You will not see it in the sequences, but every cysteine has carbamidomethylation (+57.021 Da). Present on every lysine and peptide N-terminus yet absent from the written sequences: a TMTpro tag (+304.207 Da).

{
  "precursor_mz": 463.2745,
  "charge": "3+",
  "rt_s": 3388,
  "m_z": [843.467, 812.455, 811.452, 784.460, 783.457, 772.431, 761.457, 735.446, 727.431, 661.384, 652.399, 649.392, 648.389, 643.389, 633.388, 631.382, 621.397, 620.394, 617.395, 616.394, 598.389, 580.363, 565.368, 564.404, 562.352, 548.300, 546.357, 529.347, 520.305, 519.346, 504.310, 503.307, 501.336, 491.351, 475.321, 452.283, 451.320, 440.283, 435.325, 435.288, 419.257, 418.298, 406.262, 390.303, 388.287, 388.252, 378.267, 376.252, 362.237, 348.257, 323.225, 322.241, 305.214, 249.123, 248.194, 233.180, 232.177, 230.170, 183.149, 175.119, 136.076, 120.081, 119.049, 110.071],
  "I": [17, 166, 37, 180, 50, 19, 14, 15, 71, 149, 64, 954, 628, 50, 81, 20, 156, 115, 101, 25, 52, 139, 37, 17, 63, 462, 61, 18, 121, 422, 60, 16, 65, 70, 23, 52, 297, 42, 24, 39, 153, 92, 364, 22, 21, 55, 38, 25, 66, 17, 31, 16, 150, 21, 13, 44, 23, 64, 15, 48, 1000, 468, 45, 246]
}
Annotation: y1 = 451.320 | y2 = 580.363 | y3 = 727.431 | b1 = 376.252 | b3 = 548.300 | b4 = 661.384 | y2-H2O = 562.352 | a1 = 348.257 | a3 = 520.305 | a4 = 633.388 | immonium F = 120.081 | tag ion = 305.214
Rank 1: AGDLFEK
Chance of being right: 0.95
Alternatives: nothing close
Precursor error: +0.9 ppm
Intensity explained: 25%
Backbone bonds with an ion: 5 of 6
Residues the ladder does not order: G2-D3
Probable second peptide in the scan: LQAENLQLR (3+, m/z 463.61): y1 = 175.119 | y4 = 529.347 | b2 = 546.357 | b3 = 617.395 | y5 = 643.389 | y6 = 772.431 | y7 = 843.467

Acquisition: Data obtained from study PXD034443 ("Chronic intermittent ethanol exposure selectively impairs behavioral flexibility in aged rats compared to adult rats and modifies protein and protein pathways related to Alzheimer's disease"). The sample is from Rattus norvegicus. Sample conditions: material: hippocampus; time: aged (70 weeks old at start); tmt mix: ethanol gavage and water gavage rats; fraction: 3. The proteins underwent trypsin digestion. MS used: Q Exactive HF.